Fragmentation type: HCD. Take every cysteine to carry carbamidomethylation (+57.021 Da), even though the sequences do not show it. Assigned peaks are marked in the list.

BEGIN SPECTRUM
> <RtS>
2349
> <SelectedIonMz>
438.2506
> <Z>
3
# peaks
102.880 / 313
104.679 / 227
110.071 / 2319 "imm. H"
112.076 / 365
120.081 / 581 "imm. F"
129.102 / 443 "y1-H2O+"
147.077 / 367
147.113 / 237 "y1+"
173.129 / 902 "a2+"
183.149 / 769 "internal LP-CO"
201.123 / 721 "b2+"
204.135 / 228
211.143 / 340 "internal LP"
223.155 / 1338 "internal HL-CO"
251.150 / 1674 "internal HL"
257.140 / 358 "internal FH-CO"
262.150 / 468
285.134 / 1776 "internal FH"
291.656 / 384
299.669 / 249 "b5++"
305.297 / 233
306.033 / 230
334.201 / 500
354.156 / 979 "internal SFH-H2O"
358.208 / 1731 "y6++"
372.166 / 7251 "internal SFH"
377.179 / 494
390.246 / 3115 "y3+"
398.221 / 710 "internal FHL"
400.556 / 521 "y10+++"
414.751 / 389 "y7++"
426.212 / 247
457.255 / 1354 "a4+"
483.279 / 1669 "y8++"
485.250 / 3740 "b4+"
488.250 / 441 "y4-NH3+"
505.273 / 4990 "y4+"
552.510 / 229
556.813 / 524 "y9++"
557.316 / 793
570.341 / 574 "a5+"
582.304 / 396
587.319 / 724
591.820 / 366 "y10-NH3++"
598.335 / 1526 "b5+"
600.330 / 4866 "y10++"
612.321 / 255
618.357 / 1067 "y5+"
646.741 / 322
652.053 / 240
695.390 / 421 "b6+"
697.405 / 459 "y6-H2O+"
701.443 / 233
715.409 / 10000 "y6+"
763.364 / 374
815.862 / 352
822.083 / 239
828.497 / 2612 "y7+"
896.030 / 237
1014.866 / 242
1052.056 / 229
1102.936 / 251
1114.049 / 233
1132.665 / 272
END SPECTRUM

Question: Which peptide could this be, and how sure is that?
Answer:
1) ISFHLPIN(+0.98)SRK: 99%